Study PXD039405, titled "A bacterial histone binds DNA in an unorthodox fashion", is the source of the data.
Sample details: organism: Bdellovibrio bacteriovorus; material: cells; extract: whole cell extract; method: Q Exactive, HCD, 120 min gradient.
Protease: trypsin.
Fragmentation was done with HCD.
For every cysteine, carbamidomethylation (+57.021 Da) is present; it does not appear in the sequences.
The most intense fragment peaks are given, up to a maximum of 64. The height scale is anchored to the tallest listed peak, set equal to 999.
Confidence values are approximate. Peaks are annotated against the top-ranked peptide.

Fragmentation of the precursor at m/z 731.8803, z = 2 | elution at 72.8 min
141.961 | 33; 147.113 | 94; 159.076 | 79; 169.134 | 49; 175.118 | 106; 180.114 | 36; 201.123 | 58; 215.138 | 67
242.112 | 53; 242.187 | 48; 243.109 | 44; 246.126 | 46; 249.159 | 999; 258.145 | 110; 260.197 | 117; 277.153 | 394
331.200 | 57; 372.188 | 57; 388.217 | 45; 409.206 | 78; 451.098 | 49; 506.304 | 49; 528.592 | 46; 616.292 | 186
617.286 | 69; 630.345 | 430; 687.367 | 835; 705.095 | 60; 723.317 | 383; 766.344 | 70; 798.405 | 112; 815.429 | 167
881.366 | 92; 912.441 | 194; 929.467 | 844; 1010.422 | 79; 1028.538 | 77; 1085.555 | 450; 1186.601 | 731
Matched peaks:
- 249.159: a2
- 929.467: y9
- 687.367: y7
- 1186.601: y12
- 1085.555: y11
- 630.345: y6
- 277.153: b2
- 815.429: y8
- 260.197: y2
- 798.405: y8-NH3
- 258.145: internal TGV
- 147.113: y1
- 159.076: internal TG
- 1028.538: y10
- 215.138: internal LT
- 372.188: internal TGVN
- 242.112: internal GPS
- 242.187: y2-H2O
- 243.109: internal NQ
Candidate: YLTGVNQGPSGELK, probability 0.99
Modifications: none
Elemental formula: C64H103N17O22
Monoisotopic mass: 1461.7464 Da
Protein match: Hemagglutinin/hemolysin-related protein (B9G79_06110, A0A1Z3N6R0)